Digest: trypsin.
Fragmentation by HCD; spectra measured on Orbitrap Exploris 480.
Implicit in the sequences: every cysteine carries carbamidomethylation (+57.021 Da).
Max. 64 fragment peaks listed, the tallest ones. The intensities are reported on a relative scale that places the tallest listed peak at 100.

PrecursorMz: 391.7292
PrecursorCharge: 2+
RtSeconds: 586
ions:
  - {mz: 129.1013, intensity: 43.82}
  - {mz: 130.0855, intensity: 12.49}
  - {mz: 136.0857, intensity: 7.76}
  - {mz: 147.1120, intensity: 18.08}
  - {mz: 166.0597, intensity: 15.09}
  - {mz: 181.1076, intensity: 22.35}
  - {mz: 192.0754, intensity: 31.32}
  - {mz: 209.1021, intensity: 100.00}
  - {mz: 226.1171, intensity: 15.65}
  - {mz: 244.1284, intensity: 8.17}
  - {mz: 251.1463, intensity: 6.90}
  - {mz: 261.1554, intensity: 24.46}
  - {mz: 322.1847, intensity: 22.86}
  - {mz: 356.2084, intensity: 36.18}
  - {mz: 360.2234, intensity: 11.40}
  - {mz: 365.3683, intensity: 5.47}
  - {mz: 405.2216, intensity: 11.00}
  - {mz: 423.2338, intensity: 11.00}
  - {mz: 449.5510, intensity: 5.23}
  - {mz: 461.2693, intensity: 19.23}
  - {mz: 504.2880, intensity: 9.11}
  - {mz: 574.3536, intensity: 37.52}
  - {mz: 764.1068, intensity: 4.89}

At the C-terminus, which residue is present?
Lysine, symbol K.

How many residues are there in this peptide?
Its length is 7 residues.

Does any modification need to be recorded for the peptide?
None.

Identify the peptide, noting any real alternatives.
1. AHITVNK - 99%

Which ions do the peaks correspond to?
| m/z | ion |
|---|---|
| 129.1013 | y1-H2O |
| 130.0855 | y1-NH3 |
| 147.1120 | y1 |
| 181.1076 | a2 |
| 209.1021 | b2 |
| 244.1284 | y2-NH3 |
| 261.1554 | y2 |
| 322.1847 | b3 |
| 356.2084 | y6++ |
| 360.2234 | y3 |
| 405.2216 | b4-H2O |
| 423.2338 | b4 |
| 461.2693 | y4 |
| 504.2880 | b5-H2O |
| 574.3536 | y5 |

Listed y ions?
y1, y2, y3, y4, y5 and y6.

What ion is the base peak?
The ion b2 gives the peak at m/z 209.1021; it corresponds to the first 2 residues (AH), charge 1+.

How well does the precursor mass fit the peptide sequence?
Error -1.0 ppm vs. calculated m/z 391.7296.